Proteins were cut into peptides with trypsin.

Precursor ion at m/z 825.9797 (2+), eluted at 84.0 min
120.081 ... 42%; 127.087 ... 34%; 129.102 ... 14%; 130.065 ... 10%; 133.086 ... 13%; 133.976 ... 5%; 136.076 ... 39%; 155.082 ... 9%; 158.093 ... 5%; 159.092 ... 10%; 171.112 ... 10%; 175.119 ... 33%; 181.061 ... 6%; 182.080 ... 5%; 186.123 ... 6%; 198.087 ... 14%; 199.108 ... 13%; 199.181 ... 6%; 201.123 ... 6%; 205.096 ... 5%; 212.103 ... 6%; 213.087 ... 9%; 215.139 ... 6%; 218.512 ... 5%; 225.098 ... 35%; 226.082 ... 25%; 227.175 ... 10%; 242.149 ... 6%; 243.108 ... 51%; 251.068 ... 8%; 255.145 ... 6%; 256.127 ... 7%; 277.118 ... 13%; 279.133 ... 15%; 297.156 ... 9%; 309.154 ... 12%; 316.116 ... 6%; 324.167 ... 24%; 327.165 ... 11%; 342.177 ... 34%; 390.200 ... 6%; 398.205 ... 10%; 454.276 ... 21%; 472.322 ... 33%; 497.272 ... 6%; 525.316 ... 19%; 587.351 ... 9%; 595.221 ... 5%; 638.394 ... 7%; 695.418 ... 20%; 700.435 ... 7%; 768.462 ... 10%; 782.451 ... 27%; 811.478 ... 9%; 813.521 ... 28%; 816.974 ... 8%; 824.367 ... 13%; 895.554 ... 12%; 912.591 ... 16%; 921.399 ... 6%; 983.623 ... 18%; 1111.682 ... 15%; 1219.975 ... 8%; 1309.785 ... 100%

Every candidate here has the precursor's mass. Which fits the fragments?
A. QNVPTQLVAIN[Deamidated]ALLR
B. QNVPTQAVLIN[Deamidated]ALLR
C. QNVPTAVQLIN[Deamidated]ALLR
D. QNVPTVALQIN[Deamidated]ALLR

B = QNVPTQAVLIN[Deamidated]ALLR.

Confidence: 0.99
Assignments: 175.12 y1; 472.32 y4; 587.35 y5; 700.44 y6; 813.52 y7; 912.59 y8; 983.62 y9; 1111.68 y10; 1309.79 y12; 243.11 b2; 342.18 b3; 158.09 y1-NH3; 895.55 y8-NH3; 225.10 b2-H2O; 226.08 b2-NH3; 324.17 b3-H2O; 816.97 precursor-H2O++; 171.11 int. AV; 199.11 int. PT; 199.18 int. LI-CO; 227.18 int. LI; 309.15 int. PTQ-H2O; 327.17 int. PTQ; 398.21 int. PTQA; 497.27 int. PTQAV